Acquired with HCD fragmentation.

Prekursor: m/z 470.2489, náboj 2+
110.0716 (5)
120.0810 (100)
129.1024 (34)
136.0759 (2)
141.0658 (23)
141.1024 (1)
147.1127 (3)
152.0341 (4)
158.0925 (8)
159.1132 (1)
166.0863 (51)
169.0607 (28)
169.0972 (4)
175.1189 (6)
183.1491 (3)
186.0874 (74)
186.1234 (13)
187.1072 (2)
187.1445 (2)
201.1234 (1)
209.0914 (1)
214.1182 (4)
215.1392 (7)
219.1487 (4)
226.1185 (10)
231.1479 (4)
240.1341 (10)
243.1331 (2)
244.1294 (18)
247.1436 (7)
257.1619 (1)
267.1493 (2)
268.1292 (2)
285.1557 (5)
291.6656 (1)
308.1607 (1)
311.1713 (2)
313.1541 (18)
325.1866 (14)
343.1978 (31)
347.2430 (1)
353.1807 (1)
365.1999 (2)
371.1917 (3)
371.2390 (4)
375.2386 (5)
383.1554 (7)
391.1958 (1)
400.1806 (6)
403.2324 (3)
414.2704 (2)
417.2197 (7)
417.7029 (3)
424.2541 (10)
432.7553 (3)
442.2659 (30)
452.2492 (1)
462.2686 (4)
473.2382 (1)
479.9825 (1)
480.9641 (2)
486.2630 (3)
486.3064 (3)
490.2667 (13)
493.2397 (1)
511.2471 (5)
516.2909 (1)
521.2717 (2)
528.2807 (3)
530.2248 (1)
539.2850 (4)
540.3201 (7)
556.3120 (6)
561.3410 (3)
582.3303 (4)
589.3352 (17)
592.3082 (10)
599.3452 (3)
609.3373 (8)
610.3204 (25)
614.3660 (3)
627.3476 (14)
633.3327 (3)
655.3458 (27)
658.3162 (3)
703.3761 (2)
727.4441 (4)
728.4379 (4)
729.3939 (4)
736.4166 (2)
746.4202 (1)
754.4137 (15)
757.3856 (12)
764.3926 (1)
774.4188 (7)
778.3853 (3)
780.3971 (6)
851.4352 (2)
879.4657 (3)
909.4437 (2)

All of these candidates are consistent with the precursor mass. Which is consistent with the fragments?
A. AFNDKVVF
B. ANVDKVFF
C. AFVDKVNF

Candidate B. Tally of matched b and y ions: 2 for A, 11 for B and 2 for C.

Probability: 0.99
Identified fragments: 166.0863 = y(1), 313.1541 = y(2), 540.3201 = y(4), 655.3458 = y(5), 754.4137 = y(6), 186.0874 = b(2), 285.1557 = b(3), 400.1806 = b(4), 528.2807 = b(5), 627.3476 = b(6), 774.4188 = b(7), 851.4352 = y(7)-NH3, 169.0607 = b(2)-NH3, 267.1493 = b(3)-H2O, 268.1292 = b(3)-NH3, 383.1554 = b(4)-NH3, 511.2471 = b(5)-NH3, 609.3373 = b(6)-H2O, 610.3204 = b(6)-NH3, 757.3856 = b(7)-NH3, 158.0925 = a(2), 257.1619 = a(3), 746.4202 = a(7), 186.1234 = int. NV-CO, 214.1182 = int. NV, 219.1487 = int. VF-CO, 244.1294 = int. DK, 247.1436 = int. VF, 343.1978 = int. VDK, 375.2386 = int. KVF, 442.2659 = int. VDKV, 490.2667 = int. DKVF, 120.0810 = immonium F